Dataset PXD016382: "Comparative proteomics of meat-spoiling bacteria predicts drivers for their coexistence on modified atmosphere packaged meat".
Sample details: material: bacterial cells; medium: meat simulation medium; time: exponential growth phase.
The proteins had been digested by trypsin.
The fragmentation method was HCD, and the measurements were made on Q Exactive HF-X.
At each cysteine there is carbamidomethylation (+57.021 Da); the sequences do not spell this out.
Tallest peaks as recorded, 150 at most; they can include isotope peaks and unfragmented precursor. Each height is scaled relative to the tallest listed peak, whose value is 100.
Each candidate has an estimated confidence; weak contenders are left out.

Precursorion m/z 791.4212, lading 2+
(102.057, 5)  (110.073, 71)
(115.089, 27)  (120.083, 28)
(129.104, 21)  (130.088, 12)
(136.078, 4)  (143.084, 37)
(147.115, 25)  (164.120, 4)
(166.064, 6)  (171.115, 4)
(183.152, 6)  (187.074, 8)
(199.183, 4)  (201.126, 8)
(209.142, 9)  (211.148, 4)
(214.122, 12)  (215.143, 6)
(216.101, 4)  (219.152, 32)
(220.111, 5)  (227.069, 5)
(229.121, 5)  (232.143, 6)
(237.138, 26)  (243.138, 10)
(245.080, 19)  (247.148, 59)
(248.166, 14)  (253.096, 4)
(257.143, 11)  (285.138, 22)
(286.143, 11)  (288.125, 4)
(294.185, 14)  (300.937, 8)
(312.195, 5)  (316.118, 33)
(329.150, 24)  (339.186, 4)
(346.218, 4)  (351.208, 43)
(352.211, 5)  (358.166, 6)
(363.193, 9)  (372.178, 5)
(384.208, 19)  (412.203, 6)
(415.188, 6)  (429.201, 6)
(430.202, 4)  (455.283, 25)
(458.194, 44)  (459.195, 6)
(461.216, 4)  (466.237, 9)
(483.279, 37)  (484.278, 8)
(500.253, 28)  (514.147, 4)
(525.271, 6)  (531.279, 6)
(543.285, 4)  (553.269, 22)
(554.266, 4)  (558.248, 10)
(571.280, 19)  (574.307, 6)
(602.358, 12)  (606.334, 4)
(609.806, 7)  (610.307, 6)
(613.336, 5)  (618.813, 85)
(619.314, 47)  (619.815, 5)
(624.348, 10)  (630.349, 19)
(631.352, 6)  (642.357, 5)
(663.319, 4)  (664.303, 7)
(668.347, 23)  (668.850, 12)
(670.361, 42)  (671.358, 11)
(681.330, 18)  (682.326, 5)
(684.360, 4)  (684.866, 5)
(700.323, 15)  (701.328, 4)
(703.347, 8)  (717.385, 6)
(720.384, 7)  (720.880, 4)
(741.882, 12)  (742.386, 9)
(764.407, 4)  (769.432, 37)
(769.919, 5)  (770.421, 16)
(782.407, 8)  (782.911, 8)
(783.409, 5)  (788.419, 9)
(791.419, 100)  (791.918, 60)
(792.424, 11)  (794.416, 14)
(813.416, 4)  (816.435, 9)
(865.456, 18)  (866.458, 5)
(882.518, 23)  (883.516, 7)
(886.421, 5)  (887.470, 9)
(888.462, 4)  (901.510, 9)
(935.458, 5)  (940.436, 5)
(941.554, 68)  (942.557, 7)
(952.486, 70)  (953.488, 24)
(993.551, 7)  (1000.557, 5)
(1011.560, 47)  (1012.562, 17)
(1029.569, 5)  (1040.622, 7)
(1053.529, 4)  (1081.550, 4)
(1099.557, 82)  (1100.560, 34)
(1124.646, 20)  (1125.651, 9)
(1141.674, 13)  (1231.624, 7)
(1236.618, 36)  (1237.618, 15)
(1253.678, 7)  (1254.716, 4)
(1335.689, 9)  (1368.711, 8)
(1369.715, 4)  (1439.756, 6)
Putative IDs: {"VFVHFSAIQSDGFK": "99%"}
Error: +18.4 ppm | Share of listed intensity explained: 61% | Species: Brochothrix thermosphacta | Residues the ladder does not order: none
Peak identities:
- 147.12: y1
- 294.19: y2
- 351.21: y3
- 466.24: y4
- 553.27: y5
- 681.33: y6
- 794.42: y7
- 865.46: y8
- 952.49: y9
- 1099.56: y10
- 1236.62: y11
- 618.81: y11^2
- 1335.69: y12
- 668.35: y12^2
- 741.88: y13^2
- 247.15: b2
- 346.22: b3
- 483.28: b4
- 630.35: b5
- 717.39: b6
- 788.42: b7
- 901.51: b8
- 1029.57: b9
- 1231.62: b11
- 129.10: y1-18
- 130.09: y1-17
- 663.32: y6-18
- 664.30: y6-17
- 935.46: y9-17
- 1081.55: y10-18
- 609.81: y11-18^2
- 1011.56: b9-18
- 219.15: a2
- 455.28: a4
- 602.36: a5
- 782.41: p-18^2
- 791.42: p^2
- 209.14: int. VH-28
- 216.10: int. QS
- 237.14: int. VH
- 257.14: int. HF-28
- 285.14: int. HF
- 384.21: int. FVH
- 531.28: int. FVHF
- 110.07: imm. H
- 120.08: imm. F
- 352.21: y3+i
- 484.28: b4+i
- 610.31: y11-18^2+i
- 619.31: y11^2+i
- 619.82: y11^2+2i
- 631.35: b5+i
- 668.85: y12^2+i
- 742.39: y13^2+i
- 782.91: p-18^2+i
- 783.41: p-18^2+2i
- 791.92: p^2+i
- 792.42: p^2+2i
- 866.46: y8+i
- 953.49: y9+i
- 1012.56: b9-18+i
- 1100.56: y10+i
- 1237.62: y11+i